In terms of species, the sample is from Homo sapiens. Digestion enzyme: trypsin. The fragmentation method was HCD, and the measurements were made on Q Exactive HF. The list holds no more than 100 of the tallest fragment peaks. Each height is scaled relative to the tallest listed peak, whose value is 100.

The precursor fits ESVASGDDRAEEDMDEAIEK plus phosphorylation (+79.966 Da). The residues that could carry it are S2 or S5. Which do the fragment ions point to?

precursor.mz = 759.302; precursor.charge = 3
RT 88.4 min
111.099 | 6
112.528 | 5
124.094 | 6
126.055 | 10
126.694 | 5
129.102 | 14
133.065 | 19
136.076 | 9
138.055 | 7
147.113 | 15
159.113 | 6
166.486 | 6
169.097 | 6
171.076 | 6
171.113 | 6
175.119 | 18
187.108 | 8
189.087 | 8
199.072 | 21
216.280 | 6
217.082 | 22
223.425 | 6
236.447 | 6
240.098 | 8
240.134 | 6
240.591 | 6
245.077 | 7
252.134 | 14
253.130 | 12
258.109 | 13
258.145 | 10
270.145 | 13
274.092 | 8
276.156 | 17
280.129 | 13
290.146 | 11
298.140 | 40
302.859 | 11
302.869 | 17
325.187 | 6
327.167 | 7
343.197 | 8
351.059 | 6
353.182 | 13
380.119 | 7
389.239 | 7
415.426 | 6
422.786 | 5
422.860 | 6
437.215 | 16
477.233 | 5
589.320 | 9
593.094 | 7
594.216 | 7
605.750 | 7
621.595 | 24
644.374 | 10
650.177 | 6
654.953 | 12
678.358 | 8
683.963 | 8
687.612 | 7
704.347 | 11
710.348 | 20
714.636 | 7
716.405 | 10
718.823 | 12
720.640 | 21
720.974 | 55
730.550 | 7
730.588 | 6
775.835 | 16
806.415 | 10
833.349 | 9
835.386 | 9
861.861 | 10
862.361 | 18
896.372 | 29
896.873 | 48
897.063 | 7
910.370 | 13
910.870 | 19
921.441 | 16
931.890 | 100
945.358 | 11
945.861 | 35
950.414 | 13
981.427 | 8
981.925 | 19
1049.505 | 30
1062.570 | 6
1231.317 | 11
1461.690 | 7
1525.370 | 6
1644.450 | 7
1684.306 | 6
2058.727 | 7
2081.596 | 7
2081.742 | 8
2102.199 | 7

Answer: S5 (ESVAS[Phospho]GDDRAEEDMDEAIEK). Localization to S5 is in line with b2 at 217.082 and y16²⁺ at 945.358; localization to S2 is not.

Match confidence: 99%
Labelled peaks: 147.11 y1 | 276.16 y2 | 389.24 y3 | 589.32 y5 | 704.35 y6 | 835.39 y7 | 950.41 y8 | 775.84 y13²⁺ | 833.35 y14²⁺ | 861.86 y15²⁺ | 945.36 y16²⁺ | 217.08 b2 | 129.10 y1-H2O | 258.15 y2-H2O | 896.37 y16-H3PO4²⁺ | 931.89 y17-H3PO4²⁺ | 981.43 y18-H3PO4²⁺ | 199.07 b2-H2O | 298.14 b3-H2O | 189.09 a2 | 862.36 y15²⁺ iso1 | 896.87 y16-H3PO4²⁺ iso1